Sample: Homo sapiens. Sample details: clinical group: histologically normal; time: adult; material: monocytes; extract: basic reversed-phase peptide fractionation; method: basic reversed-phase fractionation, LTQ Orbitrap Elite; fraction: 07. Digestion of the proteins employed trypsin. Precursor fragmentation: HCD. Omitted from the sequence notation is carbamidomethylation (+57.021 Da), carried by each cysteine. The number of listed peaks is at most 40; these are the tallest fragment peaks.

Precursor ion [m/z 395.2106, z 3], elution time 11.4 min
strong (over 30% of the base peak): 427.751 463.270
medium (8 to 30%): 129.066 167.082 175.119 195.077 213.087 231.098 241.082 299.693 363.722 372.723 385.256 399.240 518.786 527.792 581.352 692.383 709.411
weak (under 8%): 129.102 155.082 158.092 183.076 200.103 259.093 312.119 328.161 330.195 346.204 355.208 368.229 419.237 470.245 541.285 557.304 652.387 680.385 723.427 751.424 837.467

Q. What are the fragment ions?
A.
175.119: y1
385.256: y3
299.693: y5 2+
363.722: y6 2+
399.240: y7 2+
427.751: y8 2+
463.270: y9 2+
527.792: y10 2+
259.093: b2
158.092: y1-NH3
368.229: y3-NH3
581.352: y5-NH3
709.411: y6-NH3
355.208: y6-NH3 2+
837.467: y8-NH3
419.237: y8-NH3 2+
518.786: y10-H2O 2+
241.082: b2-H2O
312.119: b3-H2O
231.098: a2
129.066: AG internal
200.103: AQ internal
328.161: AGAQ internal

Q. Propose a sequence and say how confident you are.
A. EEAGAQGRPLR
Match confidence: firm

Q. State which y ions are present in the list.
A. y1, y3, y5, y6, y7, y8, y9 and y10.

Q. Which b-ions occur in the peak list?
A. b2.